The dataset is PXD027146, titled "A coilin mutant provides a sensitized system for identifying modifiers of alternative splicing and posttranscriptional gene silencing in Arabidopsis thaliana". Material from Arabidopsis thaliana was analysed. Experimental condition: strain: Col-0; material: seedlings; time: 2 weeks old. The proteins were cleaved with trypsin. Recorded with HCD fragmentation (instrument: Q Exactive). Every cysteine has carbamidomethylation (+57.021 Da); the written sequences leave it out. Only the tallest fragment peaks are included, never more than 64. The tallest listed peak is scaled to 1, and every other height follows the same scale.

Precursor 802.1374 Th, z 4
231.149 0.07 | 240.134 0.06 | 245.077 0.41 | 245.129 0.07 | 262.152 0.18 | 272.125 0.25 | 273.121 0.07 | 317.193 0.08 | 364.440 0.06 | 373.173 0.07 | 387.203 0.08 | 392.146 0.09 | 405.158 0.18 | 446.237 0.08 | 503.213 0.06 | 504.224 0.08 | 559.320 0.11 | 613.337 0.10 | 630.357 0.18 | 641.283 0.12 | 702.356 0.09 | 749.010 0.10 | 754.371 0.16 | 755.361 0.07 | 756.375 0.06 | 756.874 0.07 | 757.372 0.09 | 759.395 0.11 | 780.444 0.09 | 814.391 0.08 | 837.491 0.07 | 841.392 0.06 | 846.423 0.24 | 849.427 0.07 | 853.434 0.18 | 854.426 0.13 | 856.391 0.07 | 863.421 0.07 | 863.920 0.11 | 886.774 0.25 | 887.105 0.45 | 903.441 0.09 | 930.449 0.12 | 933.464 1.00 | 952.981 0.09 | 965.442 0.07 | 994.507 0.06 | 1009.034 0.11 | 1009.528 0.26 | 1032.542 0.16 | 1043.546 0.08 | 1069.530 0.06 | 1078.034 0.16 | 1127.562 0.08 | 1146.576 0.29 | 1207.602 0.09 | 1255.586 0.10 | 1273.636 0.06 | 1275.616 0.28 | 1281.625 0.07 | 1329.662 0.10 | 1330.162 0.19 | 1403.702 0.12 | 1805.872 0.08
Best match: GVDEFPFCVHLVSWEKENVSSEALEAAR (0.99)
Mods: only the fixed ones
Chemical formula: C142H213N37O46S
Calculated monoisotopic mass: 3204.5186 Da
Mass error: +0.6 ppm
Share of listed intensity explained: 71%
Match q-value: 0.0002
Explained peaks: 245.077: int(DE), 245.129: int(FP), 272.125: b3, 317.193: y3, 392.146: int(DEF), 405.158: int(PFC), 446.237: y4, 504.224: int(PFCV), 559.320: y5, 613.337: y6-NH3, 630.357: y6, 641.283: int(PFCVH), 702.356: y13++, 754.371: int(PFCVHL), 759.395: y7, 846.423: y8, 854.426: y22+++, 886.774: y23+++, 887.105: y23+++ M+1, 903.441: y16++, 933.464: y9, 952.981: y17++, 1009.528: y18++, 1032.542: y10, 1069.530: y19-NH3++, 1078.034: y19++, 1127.562: y20++, 1146.576: y11, 1207.602: y21++, 1275.616: y12, 1329.662: y23++, 1330.162: y23++ M+1, 1403.702: y13, 1805.872: y16